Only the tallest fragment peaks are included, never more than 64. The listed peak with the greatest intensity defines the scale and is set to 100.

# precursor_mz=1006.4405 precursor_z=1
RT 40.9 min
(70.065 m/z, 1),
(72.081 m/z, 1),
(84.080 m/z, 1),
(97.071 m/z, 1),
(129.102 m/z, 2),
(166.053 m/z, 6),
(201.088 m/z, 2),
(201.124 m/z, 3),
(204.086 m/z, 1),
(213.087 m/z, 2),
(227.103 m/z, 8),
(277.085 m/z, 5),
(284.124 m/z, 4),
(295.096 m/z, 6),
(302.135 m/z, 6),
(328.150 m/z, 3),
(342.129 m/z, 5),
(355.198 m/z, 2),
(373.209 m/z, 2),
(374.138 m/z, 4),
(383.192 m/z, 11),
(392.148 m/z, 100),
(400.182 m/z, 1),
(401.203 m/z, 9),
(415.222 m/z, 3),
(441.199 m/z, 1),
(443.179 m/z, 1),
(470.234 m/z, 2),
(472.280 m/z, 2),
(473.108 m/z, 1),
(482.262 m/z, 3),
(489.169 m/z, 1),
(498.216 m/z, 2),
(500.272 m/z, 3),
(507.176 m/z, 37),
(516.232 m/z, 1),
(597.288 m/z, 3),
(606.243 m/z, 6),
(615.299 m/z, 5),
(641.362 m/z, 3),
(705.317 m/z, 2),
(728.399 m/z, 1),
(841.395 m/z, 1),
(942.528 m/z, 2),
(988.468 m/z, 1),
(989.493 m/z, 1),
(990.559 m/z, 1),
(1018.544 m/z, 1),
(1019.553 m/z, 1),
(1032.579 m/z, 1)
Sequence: AETVVDPEM(ox)
How sure: firm
Competing matches: none
Molecular formula: C41H67N9O18S; Mass error: +0.7 ppm; Backbone bonds with an ion: 7 of 8; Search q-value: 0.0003; Protein: NEDD8 ultimate buster 1 (NUB1, Q9Y5A7); Measured neutral mass: 1005.433 Da
Peak labels:
(70.065 m/z, 1) = imm. P,
(72.081 m/z, 1) = imm. V,
(84.080 m/z, 1) = unknown,
(97.071 m/z, 1) = unknown,
(129.102 m/z, 2) = unknown,
(166.053 m/z, 6) = y1,
(201.088 m/z, 2) = b2,
(201.124 m/z, 3) = TV internal,
(204.086 m/z, 1) = unknown,
(213.087 m/z, 2) = DP internal,
(227.103 m/z, 8) = PE internal,
(277.085 m/z, 5) = y2-H2O,
(284.124 m/z, 4) = unknown,
(295.096 m/z, 6) = y2,
(302.135 m/z, 6) = b3,
(328.150 m/z, 3) = y3-CH4SO,
(342.129 m/z, 5) = DPE internal,
(355.198 m/z, 2) = unknown,
(373.209 m/z, 2) = a4,
(374.138 m/z, 4) = y3-H2O,
(383.192 m/z, 11) = b4-H2O,
(392.148 m/z, 100) = y3,
(400.182 m/z, 1) = unknown,
(401.203 m/z, 9) = b4,
(415.222 m/z, 3) = TVVD internal,
(441.199 m/z, 1) = VDPE internal,
(443.179 m/z, 1) = y4-CH4SO,
(470.234 m/z, 2) = unknown,
(472.280 m/z, 2) = a5,
(473.108 m/z, 1) = unknown,
(482.262 m/z, 3) = b5-H2O,
(489.169 m/z, 1) = y4-H2O,
(498.216 m/z, 2) = unknown,
(500.272 m/z, 3) = b5,
(507.176 m/z, 37) = y4,
(516.232 m/z, 1) = unknown,
(597.288 m/z, 3) = b6-H2O,
(606.243 m/z, 6) = y5,
(615.299 m/z, 5) = b6,
(641.362 m/z, 3) = unknown,
(705.317 m/z, 2) = y6,
(728.399 m/z, 1) = unknown,
(841.395 m/z, 1) = b8,
(942.528 m/z, 2) = unknown,
(988.468 m/z, 1) = unknown,
(989.493 m/z, 1) = unknown,
(990.559 m/z, 1) = unknown,
(1018.544 m/z, 1) = unknown,
(1019.553 m/z, 1) = unknown,
(1032.579 m/z, 1) = unknown

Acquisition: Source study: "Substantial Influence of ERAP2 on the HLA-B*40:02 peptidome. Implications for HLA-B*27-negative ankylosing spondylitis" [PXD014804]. The sample is from Homo sapiens. The sample: strain: HMy2.C1R transfected with HLA-B*40:02; material: B lymphoblastoid cells; extract: HLA class I-bound peptides (W6/32 immunoaffinity, acid elution). Digestion enzyme: none used. Fragmentation by HCD; spectra measured on Q Exactive.